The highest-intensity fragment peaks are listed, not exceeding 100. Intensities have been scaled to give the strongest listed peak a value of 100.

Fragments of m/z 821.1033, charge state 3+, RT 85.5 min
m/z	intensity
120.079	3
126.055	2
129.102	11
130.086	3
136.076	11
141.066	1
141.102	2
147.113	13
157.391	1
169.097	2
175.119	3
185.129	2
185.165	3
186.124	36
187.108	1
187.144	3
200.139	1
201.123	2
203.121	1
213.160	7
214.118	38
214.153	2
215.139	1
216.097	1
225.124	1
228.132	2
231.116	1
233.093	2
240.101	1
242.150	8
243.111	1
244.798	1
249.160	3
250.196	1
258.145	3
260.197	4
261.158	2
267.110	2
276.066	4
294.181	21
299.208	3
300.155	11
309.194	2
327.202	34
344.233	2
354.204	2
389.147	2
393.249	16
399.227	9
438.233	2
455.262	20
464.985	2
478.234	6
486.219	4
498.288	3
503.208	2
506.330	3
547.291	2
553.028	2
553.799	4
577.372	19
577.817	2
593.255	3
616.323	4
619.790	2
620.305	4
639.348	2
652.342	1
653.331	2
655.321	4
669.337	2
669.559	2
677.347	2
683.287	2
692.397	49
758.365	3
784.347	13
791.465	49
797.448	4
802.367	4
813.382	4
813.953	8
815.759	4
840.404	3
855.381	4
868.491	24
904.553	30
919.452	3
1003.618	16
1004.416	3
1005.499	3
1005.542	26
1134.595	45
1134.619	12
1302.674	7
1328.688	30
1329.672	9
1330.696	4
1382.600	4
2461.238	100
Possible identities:
1) NVLQPSSVDSQTAMVLVN(+0.98)AIVFK 99%
Modified residues: deamidation on N18
Calculated mass: 2460.2934 Da
Backbone bonds with an ion: 13 of 22
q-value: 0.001
Protein: Ovalbumin (SERPINB14, P01012)
Position in protein: 160-182
Precursor neutral mass: 2460.288 Da
Order not shown by the fragments: N1-V2, P5-S6, S7-M14
Annotated peaks: {"y_1": 147.113, "y_2": 294.181, "y_3": 393.249, "y_4": 506.330, "y_5": 577.372, "y_6": 692.397, "y_7": 791.465, "y_8": 904.553, "y_9": 1003.618, "b_2": 214.118, "b_3": 327.202, "b_4": 455.262, "b_6": 639.348, "y_1-H2O": 129.102, "y_1-NH3": 130.086, "b_3-H2O": 309.194, "b_4-NH3": 438.233, "a_2": 186.124, "a_3": 299.208, "SV-H2O internal": 169.097, "AI internal": 185.129, "VL-CO internal": 185.165, "SV internal": 187.108, "MV-CO internal": 203.121, "VL internal": 213.160, "LQ-CO internal": 214.153, "SQ internal": 216.097, "MV internal": 231.116, "LQ internal": 242.150, "N(+0.98)AI internal": 300.155, "PSSVD internal": 486.219, "imm. F": 120.079}

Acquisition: Sample source (organism): Plasmodium falciparum 3D7. The study tests how inhibiting N-myristoyltransferase with IMP-1002 during schizogony affects protein myristoylation in synchronized blood-stage Plasmodium falciparum. Parasites were metabolically labelled with the myristic acid analogue YnMyr for 11 hours (34 to 45 hours post-invasion) in the presence of IMP-1002 or DMSO. Labelled proteins were click-tagged, enriched on neutravidin and quantified label-free, with 3 biological replicates each injected 3 times. Conditions of this sample: strain: 3D7; material: schizont-stage parasites (saponin-lysed infected erythrocytes); treatment: vehicle (DMSO); time: 11 hours labelling, 34 to 45 hours post-invasion; medium: RPMI 1640 with Albumax II; extract: YnMyr-labelled proteins, neutravidin enriched. The digestion used trypsin. Spectrometer: Q Exactive.